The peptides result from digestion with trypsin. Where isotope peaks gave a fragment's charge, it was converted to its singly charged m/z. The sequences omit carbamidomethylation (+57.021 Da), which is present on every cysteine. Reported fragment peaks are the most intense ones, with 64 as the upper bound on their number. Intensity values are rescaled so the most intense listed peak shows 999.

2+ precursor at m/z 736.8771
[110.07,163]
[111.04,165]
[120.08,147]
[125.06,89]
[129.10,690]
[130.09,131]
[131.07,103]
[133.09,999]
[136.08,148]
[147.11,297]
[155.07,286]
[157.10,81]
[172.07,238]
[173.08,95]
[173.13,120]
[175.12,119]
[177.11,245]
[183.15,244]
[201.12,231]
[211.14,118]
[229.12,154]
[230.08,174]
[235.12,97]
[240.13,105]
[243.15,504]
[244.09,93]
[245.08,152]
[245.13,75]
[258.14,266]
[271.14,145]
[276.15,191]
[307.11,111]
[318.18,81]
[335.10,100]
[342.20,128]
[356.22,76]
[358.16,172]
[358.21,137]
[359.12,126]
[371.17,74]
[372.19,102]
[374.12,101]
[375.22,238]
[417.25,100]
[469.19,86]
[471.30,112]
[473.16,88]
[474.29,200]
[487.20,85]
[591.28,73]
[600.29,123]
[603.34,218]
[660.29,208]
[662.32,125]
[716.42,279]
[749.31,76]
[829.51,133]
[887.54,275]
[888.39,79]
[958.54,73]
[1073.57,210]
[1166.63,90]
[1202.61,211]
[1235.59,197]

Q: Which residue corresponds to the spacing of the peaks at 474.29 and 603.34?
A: The residue matching the gap of 129.05 is glutamate (E), residue mass 129.04.

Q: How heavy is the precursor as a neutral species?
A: 1471.740 Da. Working: subtract the proton mass 1.00728 from the m/z, then multiply by 2.

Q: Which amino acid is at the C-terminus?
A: Lysine (K)

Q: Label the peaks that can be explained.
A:
mz,ion
147.11,y1 +K
276.15,y2 +E
375.22,y3 +V
474.29,y4 +V
603.34,y5 +E
716.42,y6 +I
829.51,y7 +I
958.54,y8 +E
1073.57,y9 +D
1202.61,y10 +E
172.07,b3 +GGG
271.14,b4 +V
129.10,y1-H2O
130.09,y1-NH3
258.14,y2-H2O
243.15,a4
342.20,IEV internal
356.22,EII internal
358.16,DEI internal
374.12,EDE internal
487.20,EDEI internal

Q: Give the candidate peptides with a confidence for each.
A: GGGVEDEIIEVVEK (very strong)

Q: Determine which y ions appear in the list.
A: y1, y2, y3, y4, y5, y6, y7, y8, y9 and y10.